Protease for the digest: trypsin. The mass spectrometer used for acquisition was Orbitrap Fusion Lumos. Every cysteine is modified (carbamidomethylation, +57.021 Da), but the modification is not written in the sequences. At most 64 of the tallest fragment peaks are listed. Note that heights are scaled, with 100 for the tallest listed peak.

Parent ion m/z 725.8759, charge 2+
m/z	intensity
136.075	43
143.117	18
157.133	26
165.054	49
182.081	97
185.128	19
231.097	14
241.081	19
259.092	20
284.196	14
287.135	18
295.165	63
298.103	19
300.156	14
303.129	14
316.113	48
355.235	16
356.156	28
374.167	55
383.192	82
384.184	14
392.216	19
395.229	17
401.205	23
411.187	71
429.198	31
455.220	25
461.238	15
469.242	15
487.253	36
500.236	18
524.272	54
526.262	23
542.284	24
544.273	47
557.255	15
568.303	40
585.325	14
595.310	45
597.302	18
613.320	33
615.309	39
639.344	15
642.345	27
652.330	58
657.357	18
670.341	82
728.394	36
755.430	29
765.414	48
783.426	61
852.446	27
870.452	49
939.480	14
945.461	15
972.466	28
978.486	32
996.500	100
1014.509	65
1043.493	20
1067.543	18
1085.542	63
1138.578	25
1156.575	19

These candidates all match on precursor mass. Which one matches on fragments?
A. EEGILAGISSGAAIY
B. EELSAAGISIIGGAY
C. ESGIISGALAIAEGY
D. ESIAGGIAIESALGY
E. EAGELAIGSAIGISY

The answer is A, EEGILAGISSGAAIY. How many b and y ions does each candidate match? 13 for A, 2 for B, 1 for C, 2 for D and 2 for E.

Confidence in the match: almost certain
Fragment ions: 182.08 is y1 | 295.17 is y2 | 259.09 is b2 | 316.11 is b3 | 429.20 is b4 | 542.28 is b5 | 613.32 is b6 | 670.34 is b7 | 783.43 is b8 | 870.45 is b9 | 1014.51 is b11 | 1085.54 is b12 | 1156.58 is b13 | 241.08 is b2-H2O | 298.10 is b3-H2O | 411.19 is b4-H2O | 524.27 is b5-H2O | 595.31 is b6-H2O | 652.33 is b7-H2O | 765.41 is b8-H2O | 852.45 is b9-H2O | 939.48 is b10-H2O | 996.50 is b11-H2O | 1067.54 is b12-H2O | 1138.58 is b13-H2O | 231.10 is a2 | 401.21 is a4 | 585.33 is a6 | 642.35 is a7 | 755.43 is a8 | 157.13 is internal LA-CO | 185.13 is internal LA | 284.20 is internal GIL | 287.14 is internal SGAA | 300.16 is internal EGI | 303.13 is internal SSGA | 355.24 is internal GILA | 136.08 is Imm-Y